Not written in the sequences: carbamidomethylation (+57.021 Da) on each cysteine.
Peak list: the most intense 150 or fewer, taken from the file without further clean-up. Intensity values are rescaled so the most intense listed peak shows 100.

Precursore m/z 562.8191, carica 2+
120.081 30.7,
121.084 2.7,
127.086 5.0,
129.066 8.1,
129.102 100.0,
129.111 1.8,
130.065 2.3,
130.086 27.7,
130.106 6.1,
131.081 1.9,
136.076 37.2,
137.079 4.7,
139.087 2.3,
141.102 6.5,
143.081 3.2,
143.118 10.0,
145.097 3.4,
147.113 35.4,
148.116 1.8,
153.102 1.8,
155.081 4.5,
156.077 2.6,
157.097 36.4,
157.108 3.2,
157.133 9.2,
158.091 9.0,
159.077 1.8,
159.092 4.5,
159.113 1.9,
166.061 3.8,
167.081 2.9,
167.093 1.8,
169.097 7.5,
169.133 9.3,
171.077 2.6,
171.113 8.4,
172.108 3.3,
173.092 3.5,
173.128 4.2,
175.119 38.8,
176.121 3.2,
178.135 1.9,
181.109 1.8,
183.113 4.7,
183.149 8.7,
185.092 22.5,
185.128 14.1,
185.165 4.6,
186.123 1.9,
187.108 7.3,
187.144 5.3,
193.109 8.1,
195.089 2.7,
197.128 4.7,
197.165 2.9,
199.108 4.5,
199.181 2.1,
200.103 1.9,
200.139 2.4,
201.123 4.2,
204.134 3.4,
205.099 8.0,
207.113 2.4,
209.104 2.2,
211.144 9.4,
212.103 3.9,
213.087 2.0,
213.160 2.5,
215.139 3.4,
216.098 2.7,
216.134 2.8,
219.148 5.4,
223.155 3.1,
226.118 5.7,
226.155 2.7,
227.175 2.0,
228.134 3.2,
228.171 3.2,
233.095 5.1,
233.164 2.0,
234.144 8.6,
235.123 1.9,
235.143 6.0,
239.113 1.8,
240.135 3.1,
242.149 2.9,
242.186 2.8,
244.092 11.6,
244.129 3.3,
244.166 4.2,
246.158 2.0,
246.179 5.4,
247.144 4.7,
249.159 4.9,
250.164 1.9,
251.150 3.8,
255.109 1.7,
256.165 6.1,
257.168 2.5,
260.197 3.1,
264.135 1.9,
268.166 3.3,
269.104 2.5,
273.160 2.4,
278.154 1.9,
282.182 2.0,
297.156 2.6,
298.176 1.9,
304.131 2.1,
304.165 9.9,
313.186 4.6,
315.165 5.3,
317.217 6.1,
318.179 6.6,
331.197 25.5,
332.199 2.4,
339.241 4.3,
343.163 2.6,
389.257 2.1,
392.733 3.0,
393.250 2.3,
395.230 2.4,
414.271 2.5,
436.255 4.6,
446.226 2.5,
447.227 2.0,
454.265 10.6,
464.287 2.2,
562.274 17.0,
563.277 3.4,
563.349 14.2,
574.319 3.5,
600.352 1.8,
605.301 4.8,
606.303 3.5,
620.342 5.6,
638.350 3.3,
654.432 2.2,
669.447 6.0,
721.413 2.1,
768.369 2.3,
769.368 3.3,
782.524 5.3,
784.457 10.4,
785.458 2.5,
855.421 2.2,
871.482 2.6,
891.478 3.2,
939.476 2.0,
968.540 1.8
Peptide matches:
1. GVPSPLKDPSK, 99%
Mods: none | Cleavages seen: 8 of 10 | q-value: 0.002 | Residues whose order the peaks leave open: G1-V2, P5-L6
Assigned peaks: 147.113 y1, 234.144 y2, 331.197 y3, 446.226 y4, 574.319 y5, 784.457 y7, 392.733 y7 2+, 871.482 y8, 968.540 y9, 157.097 b2, 130.086 y1-NH3, 216.134 y2-H2O, 313.186 y3-H2O, 139.087 b2-H2O, 129.102 a2, 226.155 a3, 298.176 internal SPL, 339.241 internal PLK, 395.230 internal PSPL, 454.265 internal PLKD, 638.350 internal PSPLKD, 148.116 y1 iso1, 332.199 y3 iso1, 785.458 y7 iso1

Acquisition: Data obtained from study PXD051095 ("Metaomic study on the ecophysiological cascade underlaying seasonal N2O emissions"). Experimental condition: organism: wastewater treatment plant microbial community; extract: total protein, tryptic peptides. The digestion used trypsin. The instrument in this experiment was Q Exactive Plus; ions were fragmented by HCD.